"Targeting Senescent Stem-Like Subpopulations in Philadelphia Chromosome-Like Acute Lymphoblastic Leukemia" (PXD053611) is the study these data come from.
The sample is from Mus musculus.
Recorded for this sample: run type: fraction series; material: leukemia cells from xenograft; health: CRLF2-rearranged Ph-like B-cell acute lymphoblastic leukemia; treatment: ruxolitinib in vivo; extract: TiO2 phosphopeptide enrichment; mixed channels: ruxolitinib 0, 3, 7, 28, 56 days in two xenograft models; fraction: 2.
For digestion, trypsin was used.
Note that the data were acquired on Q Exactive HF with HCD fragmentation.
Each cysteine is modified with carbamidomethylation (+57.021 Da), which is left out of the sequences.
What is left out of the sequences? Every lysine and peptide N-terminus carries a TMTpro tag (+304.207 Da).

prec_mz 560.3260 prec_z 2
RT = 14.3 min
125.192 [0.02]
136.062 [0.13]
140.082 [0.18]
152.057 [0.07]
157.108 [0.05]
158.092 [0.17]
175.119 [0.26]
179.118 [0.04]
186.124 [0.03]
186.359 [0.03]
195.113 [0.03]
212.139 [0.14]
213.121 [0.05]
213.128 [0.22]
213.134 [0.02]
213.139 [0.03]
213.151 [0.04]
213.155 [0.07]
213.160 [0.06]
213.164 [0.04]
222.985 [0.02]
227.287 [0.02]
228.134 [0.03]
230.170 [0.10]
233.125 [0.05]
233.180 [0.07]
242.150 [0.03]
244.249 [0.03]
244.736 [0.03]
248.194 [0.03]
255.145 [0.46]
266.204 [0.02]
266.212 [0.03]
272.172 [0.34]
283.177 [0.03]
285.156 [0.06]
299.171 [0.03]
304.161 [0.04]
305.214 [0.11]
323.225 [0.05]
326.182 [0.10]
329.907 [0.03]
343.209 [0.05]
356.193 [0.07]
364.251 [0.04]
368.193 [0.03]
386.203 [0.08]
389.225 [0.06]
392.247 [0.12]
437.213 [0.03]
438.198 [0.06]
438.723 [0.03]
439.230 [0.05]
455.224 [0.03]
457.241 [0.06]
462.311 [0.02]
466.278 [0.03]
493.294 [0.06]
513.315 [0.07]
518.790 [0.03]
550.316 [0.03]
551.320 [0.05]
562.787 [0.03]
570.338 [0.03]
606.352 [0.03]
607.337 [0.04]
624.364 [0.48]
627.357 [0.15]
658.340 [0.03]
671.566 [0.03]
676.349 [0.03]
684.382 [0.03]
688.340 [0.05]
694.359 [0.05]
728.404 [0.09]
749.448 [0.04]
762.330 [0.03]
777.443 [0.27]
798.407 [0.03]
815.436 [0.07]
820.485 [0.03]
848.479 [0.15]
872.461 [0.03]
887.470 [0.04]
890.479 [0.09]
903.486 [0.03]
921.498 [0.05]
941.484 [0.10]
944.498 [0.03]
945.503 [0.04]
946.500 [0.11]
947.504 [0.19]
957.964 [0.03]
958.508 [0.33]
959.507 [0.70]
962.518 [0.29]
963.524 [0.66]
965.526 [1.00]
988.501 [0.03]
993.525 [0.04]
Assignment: ASSGLGAPR
Est. probability: 65%
Not ruled out: SASGLGAPR, probability 35%
These differ by one swap of neighbours.
Measured neutral mass: 1118.637 Da
Assigned peaks (top candidate): 157.108: y1-H2O, 158.092: y1-NH3, 175.119: y1, 228.134: int GLG, 242.150: int LGA, 255.145: y2-NH3, 272.172: y2, 299.171: int GLGA, 305.214: tag ion, 326.182: y3-NH3, 343.209: y3, 513.315: y5, 550.316: b3, 551.320: prec-H2O 2+, 570.338: y6, 607.337: b4, 749.448: a6, 777.443: b6, 820.485: a7, 848.479: b7